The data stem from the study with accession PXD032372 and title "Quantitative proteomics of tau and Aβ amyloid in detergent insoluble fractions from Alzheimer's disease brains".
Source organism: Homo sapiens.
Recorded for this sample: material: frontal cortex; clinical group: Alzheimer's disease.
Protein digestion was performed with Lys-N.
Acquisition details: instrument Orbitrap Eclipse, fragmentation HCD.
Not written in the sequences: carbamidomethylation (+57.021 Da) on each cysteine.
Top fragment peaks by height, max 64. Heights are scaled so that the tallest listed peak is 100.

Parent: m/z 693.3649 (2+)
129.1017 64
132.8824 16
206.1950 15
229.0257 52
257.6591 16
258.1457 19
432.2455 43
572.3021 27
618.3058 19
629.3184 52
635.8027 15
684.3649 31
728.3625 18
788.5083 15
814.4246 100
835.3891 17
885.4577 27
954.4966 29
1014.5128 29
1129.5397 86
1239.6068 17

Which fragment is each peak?
y4: 432.2455
y6: 618.3058
y8: 814.4246
y9: 885.4577
y10: 1014.5128
y11: 1129.5397
y12 2+: 629.3184
b5: 572.3021
b9: 954.4966
b12: 1239.6068
y1-H2O: 129.1017
y2-H2O: 258.1457
p-H2O 2+: 684.3649

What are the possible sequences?
KKDEAPVADGVEK 0.99